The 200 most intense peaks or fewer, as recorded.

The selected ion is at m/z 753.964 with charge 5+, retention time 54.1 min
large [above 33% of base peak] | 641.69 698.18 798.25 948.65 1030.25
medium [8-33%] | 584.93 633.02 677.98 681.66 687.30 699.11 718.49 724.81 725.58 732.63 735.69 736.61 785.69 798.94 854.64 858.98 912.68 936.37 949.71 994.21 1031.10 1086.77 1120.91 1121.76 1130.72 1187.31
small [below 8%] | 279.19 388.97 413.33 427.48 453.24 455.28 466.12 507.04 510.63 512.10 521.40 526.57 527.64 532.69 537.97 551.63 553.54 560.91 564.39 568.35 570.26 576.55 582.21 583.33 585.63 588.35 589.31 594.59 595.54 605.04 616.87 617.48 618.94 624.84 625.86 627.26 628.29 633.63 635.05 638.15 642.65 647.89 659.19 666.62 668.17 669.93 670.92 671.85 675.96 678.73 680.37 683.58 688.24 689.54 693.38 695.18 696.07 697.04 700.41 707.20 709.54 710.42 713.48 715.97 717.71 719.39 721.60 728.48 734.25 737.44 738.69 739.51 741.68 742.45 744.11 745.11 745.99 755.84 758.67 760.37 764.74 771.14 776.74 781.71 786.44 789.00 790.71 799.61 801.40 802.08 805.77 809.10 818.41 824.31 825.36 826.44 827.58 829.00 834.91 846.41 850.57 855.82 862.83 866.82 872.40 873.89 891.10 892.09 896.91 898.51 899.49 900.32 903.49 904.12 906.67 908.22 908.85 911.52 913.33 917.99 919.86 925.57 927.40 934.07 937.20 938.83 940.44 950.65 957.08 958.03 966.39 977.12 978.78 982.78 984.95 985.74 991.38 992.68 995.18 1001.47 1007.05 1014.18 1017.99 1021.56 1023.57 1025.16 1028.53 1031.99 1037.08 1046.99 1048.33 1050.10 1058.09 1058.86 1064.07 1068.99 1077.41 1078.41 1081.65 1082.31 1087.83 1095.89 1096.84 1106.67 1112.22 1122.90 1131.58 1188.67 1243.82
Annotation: y7 = 898.51, y9(2+) = 584.93, y10(2+) = 641.69, y11(2+) = 698.18, y13(2+) = 798.25, y14(2+) = 854.64, y15(2+) = 936.37, b15(2+) = 948.65, b16(2+) = 1030.25, b17(2+) = 1086.77, b17(3+) = 724.81, b18-18(2+) = 1120.91
Candidate: C(+71.04)C(+57.02)TKPESERMPC(+57.02)TEDYLSLILNRLC(+57.02)VLHEK (prob. 30%)

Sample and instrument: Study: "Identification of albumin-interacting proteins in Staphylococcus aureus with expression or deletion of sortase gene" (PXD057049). The sample derives from Staphylococcus aureus. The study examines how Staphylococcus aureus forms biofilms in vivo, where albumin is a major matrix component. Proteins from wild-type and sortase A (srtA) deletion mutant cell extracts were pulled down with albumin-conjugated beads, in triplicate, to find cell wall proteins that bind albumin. The sample: genotype: srtA deletion; treatment: albumin bait; extract: albumin pull-down. Digested with trypsin. Instrument: LTQ Orbitrap Elite (fragmentation by CID). Low-resolution MS/MS; allow 0.5 m/z on fragment masses.